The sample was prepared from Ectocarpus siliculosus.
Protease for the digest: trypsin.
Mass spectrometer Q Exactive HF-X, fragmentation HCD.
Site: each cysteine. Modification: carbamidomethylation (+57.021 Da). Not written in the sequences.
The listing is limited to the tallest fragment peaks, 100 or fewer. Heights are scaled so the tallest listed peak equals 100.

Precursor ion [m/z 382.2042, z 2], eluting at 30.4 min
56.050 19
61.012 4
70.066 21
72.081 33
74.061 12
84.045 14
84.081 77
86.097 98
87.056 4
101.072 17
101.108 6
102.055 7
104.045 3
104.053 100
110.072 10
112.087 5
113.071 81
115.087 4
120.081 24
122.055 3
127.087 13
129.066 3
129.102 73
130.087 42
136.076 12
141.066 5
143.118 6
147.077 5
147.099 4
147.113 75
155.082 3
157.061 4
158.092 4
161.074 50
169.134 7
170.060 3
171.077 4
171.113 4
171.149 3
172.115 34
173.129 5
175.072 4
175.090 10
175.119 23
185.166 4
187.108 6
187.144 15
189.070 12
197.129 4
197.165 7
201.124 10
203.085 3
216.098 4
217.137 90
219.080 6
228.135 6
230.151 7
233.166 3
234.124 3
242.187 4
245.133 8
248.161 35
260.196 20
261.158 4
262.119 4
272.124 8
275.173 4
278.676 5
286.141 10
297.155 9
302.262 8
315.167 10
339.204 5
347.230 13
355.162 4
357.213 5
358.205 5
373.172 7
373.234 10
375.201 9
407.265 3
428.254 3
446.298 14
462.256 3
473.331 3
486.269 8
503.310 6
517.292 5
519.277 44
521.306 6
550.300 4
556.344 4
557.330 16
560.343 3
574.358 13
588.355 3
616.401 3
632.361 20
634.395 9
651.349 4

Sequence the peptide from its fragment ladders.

The precursor m/z of 382.2042 at charge 2+ translates to a neutral mass of 762.394 Da.

y series read C-terminus first; origin at water plus a proton (19.018):
y1 147.113: +128.095 = K
y2 248.161: +101.048 = T
y3 347.230: +99.069 = V
y4 462.256: +115.026 = D
y5 519.277: +57.021 = G
y6 632.361: +113.084 = L/I
Difference between MH+ and the last y ion: 131.04 = M

This spectrum was matched to MLGDVTK, which has a computed mass of 762.395 Da. Caveat: nothing in these steps tells L from I.

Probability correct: 99%
Fragment matches: 72.081 Imm-V; 74.061 Imm-T; 84.081 Imm-K-NH3; 86.097 Imm-L/I; 101.108 Imm-K; 104.053 Imm-M; 129.102 y1-H2O; 130.087 y1-NH3; 147.113 y1; 217.137 a2; 230.151 y2-H2O; 245.133 b2; 248.161 y2; 272.124 int GDV; 286.141 int LGD; 347.230 y3; 373.172 int GDVT; 462.256 y4; 519.277 y5; 632.361 y6